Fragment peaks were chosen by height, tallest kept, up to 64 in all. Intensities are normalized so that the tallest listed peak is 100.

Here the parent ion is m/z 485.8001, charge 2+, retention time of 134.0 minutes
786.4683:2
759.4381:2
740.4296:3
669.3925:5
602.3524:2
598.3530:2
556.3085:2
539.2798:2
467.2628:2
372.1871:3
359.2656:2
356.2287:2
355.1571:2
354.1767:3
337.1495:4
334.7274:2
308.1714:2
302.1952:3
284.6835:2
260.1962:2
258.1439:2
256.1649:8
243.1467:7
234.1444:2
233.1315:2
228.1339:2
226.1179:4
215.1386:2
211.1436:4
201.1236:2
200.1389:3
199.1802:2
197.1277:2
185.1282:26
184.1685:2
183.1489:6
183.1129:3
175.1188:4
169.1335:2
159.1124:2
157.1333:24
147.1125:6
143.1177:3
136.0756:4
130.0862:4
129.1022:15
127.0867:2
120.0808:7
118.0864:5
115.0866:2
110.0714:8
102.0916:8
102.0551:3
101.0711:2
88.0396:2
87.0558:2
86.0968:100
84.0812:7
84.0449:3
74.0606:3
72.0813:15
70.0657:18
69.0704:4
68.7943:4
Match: IAALENKIV [99%]
PTMs: none; Formula: C44H79N11O13; Mass error: -0.2 ppm; Matched intensity: 56%; Backbone bonds with an ion: 6 of 8; Organism: Danio rerio; Order not shown by the fragments: I1-A2, E5-N6
Fragment ions:
786.4683:2 [y7]
759.4381:2 [unassigned]
740.4296:3 [b7]
669.3925:5 [unassigned]
602.3524:2 [y5]
598.3530:2 [unassigned]
556.3085:2 [unassigned]
539.2798:2 [unassigned]
467.2628:2 [unassigned]
372.1871:3 [ENK internal]
359.2656:2 [y3]
356.2287:2 [NKI internal]
355.1571:2 [unassigned]
354.1767:3 [ENK-H2O internal]
337.1495:4 [unassigned]
334.7274:2 [unassigned]
308.1714:2 [unassigned]
302.1952:3 [unassigned]
284.6835:2 [unassigned]
260.1962:2 [unassigned]
258.1439:2 [unassigned]
256.1649:8 [b3]
243.1467:7 [NK internal]
234.1444:2 [unassigned]
233.1315:2 [unassigned]
228.1339:2 [unassigned]
226.1179:4 [unassigned]
215.1386:2 [unassigned]
211.1436:4 [unassigned]
201.1236:2 [unassigned]
200.1389:3 [unassigned]
199.1802:2 [unassigned]
197.1277:2 [unassigned]
185.1282:26 [b2]
184.1685:2 [unassigned]
183.1489:6 [unassigned]
183.1129:3 [unassigned]
175.1188:4 [unassigned]
169.1335:2 [unassigned]
159.1124:2 [unassigned]
157.1333:24 [a2]
147.1125:6 [unassigned]
143.1177:3 [unassigned]
136.0756:4 [unassigned]
130.0862:4 [unassigned]
129.1022:15 [unassigned]
127.0867:2 [unassigned]
120.0808:7 [unassigned]
118.0864:5 [y1]
115.0866:2 [unassigned]
110.0714:8 [unassigned]
102.0916:8 [unassigned]
102.0551:3 [Imm-E]
101.0711:2 [unassigned]
88.0396:2 [unassigned]
87.0558:2 [Imm-N]
86.0968:100 [Imm-L/I]
84.0812:7 [Imm-K-NH3]
84.0449:3 [Imm-E-H2O]
74.0606:3 [unassigned]
72.0813:15 [Imm-V]
70.0657:18 [unassigned]
69.0704:4 [unassigned]
68.7943:4 [unassigned]

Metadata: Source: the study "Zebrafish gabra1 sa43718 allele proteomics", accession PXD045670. The sample material stems from Danio rerio. TCA precipitation, PreOmics iST tryptic digestion, C18 nanoLC (180 min gradient), Q Exactive Plus DDA top10 positive mode, label-free spectral counts. Conditions of this sample: material: whole brain homogenate. The proteins had been digested by trypsin.